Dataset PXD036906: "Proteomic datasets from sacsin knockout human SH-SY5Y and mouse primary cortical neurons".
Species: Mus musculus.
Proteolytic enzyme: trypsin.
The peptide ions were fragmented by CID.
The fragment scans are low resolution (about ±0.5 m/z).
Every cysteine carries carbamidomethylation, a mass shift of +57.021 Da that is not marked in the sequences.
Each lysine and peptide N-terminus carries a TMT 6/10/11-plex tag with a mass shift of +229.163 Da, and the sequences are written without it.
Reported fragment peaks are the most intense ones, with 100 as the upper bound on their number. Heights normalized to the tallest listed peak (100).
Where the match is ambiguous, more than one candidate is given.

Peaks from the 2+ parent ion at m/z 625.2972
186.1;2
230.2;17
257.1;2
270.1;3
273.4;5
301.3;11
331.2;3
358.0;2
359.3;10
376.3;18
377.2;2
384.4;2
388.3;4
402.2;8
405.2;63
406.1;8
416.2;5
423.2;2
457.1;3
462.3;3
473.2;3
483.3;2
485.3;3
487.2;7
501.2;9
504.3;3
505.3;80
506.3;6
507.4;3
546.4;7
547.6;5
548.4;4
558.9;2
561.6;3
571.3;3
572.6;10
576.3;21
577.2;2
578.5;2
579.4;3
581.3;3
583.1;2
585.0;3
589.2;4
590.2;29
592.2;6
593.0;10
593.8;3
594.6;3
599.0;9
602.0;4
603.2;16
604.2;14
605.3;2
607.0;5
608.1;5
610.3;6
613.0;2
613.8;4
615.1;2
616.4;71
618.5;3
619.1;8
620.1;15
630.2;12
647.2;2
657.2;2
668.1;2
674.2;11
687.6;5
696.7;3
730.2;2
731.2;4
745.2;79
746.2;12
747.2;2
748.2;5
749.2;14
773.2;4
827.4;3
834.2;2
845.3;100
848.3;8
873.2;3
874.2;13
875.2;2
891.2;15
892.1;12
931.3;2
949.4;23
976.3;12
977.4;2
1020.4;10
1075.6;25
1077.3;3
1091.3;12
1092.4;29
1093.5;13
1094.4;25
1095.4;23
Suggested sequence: EGCPGDMVR
Confidence: firm
Modifications: only the fixed ones | Molecular formula: C47[13C]4H85N14[15N]O17S2 | Monoisotopic mass: 1248.5794 Da | Error: +0.4 ppm | Matched intensity: 34% | Bonds covered: 7 of 8 | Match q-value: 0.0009 | Species: Mus musculus
Marked peaks: b6 (845.3) | parent-H2O^2 (616.4) | y3 (405.2) | b8 (1075.6) | b3 (576.3) | y8 (891.2) | y8-NH3 (874.2) | b7 (976.3) | y6 (674.2) | b1 (359.3) | y3 isotope (406.1) | b2 (416.2) | b6-H2O (827.4) | a1 (331.2) | b5 (730.2) | b7 isotope (977.4) | y8-NH3 isotope (875.2)